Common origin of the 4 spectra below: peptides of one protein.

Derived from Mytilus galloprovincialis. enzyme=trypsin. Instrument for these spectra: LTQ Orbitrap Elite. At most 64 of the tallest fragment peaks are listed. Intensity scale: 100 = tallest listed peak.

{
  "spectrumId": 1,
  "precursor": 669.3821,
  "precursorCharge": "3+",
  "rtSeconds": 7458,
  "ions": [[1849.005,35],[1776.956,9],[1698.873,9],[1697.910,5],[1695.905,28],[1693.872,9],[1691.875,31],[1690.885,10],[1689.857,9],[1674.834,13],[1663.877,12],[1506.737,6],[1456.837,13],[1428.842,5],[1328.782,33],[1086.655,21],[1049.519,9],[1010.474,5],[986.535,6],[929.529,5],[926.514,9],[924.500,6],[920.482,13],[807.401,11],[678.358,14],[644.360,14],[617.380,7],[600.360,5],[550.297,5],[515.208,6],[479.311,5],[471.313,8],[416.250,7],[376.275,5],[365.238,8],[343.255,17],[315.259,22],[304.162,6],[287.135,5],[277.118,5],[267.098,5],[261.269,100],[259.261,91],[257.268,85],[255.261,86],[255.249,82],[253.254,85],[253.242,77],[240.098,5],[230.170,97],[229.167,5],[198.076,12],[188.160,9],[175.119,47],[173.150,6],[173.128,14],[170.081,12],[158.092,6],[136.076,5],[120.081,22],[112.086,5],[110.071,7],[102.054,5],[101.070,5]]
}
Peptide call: [TMT6plex]-IQEK[TMT6plex]ELEQVFER, probability 99%
Peak labels: 101.070 immonium Q, 102.054 immonium E, 112.086 immonium R-NH3, 120.081 immonium F, 158.092 y1-NH3, 175.119 y1, 230.170 cleaved tag, 287.135 y2-NH3, 304.162 y2, 315.259 a1, 343.255 b1, 471.313 b2, 479.311 b4++, 550.297 y4, 600.360 b3, 678.358 y5, 807.401 y6, 920.482 y7, 1049.519 y8, 1086.655 b5, 1328.782 b7, 1428.842 a8, 1456.837 b8, 1663.877 y11

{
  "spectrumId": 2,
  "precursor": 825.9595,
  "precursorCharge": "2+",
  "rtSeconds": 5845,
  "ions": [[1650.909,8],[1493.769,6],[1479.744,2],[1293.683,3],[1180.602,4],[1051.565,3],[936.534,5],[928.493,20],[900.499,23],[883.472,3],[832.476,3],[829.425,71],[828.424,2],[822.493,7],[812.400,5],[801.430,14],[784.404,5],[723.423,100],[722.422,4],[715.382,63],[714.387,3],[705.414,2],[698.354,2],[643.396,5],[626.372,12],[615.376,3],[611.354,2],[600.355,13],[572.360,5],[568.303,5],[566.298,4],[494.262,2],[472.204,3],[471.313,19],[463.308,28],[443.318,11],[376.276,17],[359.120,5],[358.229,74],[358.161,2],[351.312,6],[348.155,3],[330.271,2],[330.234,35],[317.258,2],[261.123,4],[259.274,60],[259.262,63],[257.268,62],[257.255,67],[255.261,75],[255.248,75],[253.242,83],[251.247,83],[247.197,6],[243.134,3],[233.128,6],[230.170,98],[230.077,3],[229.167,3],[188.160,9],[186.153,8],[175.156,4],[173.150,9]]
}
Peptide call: [TMT6plex]-QIEDNVPYSK[TMT6plex], probability 99%
Peak labels: 230.170 cleaved tag, 330.234 a1, 348.155 internal PYS, 358.161 internal IED, 358.229 b1, 359.120 internal EDN, 376.276 y1, 443.318 a2, 463.308 y2, 471.313 b2, 472.204 internal IEDN, 572.360 a3, 600.355 b3, 626.372 y3, 698.354 b4-NH3, 705.414 y4-H2O, 715.382 b4, 723.423 y4, 801.430 a5, 812.400 b5-NH3, 822.493 y5, 829.425 b5, 900.499 a6, 928.493 b6, 936.534 y6, 1051.565 y7, 1180.602 y8, 1293.683 y9, 1650.909 precursor

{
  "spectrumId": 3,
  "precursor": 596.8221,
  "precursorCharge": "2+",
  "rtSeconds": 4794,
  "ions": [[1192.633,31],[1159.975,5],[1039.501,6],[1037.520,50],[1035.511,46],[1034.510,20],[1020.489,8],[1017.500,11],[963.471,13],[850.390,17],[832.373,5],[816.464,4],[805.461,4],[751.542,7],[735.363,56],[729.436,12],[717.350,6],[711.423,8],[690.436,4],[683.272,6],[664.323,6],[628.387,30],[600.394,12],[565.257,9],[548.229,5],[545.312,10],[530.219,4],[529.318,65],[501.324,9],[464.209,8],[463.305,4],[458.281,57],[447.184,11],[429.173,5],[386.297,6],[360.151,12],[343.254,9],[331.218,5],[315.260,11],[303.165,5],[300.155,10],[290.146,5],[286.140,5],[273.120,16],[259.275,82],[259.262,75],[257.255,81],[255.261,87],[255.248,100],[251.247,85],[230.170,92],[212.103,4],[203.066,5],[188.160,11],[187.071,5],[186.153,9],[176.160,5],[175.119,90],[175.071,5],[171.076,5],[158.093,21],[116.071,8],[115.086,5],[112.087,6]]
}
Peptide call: [TMT6plex]-LDAVTSSDR, probability 99%
Peak labels: 112.087 immonium R-NH3, 158.093 y1-NH3, 175.119 y1, 230.170 cleaved tag, 273.120 y2-NH3, 286.140 internal DAV, 290.146 y2, 315.260 a1, 343.254 b1, 360.151 y3-NH3, 447.184 y4-NH3, 458.281 b2, 464.209 y4, 501.324 a3, 529.318 b3, 548.229 y5-NH3, 565.257 y5, 600.394 a4, 628.387 b4, 664.323 y6, 711.423 b5-H2O, 717.350 y7-H2O, 729.436 b5, 735.363 y7, 816.464 b6, 832.373 y8-H2O, 850.390 y8, 1192.633 precursor

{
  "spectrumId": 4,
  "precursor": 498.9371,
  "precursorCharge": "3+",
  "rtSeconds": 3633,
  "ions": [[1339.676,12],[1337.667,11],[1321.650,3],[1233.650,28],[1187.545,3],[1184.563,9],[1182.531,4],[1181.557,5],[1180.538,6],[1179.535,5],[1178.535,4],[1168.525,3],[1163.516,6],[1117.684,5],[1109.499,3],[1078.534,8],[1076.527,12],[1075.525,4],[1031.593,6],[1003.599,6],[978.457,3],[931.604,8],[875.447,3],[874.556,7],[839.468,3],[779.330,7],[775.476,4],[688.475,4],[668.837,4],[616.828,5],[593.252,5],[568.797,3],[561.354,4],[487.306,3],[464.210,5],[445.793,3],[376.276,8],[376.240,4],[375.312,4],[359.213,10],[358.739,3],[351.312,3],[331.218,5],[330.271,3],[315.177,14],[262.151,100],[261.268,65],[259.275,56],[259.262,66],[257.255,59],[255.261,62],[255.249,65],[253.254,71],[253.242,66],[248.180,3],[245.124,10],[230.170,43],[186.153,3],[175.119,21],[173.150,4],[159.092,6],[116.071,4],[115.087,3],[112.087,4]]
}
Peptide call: [TMT6plex]-EK[TMT6plex]WESDSR, probability 99%
Peak labels: 112.087 immonium R-NH3, 159.092 immonium W, 175.119 y1, 230.170 cleaved tag, 245.124 y2-NH3, 262.151 y2, 331.218 a1, 358.739 b2++, 359.213 b1, 464.210 y4, 568.797 y7++, 593.252 y5, 688.475 a2, 779.330 y6, 874.556 a3, 1003.599 a4, 1031.593 b4, 1233.650 b6

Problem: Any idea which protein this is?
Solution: MICOS complex subunit MIC60 (MGAL_10B032260, A0A8B6F587).

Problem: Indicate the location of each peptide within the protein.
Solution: QIEDNVPYSK (82-91), LDAVTSSDR (257-265), EKWESDSR (431-438), IQEKELEQVFER (466-477).

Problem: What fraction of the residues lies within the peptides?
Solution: They account for 39 of the protein's 715 residues (5%).